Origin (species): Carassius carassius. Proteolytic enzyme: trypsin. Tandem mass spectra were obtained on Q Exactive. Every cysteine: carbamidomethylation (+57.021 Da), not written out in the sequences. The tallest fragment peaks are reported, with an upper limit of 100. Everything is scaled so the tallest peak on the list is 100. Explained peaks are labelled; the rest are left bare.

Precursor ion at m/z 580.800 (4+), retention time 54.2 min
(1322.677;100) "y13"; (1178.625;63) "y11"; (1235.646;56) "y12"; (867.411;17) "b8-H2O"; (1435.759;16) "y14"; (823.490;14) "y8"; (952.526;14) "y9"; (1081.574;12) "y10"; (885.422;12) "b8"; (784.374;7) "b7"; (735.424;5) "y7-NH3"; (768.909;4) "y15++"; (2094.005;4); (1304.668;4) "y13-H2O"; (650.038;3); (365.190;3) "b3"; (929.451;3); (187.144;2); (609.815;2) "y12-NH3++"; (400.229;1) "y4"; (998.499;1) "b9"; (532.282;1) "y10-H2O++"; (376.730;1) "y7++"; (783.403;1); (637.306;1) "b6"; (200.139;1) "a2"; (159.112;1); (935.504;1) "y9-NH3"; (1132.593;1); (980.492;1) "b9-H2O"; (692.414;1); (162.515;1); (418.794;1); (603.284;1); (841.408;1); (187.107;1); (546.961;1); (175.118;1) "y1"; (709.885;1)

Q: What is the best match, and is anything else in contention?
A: NLHQSGFTLSGPEEAPVRPAGR, 99%

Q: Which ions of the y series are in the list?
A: y1, y4, y7, y8, y9, y10, y11, y12, y13, y14 and y15.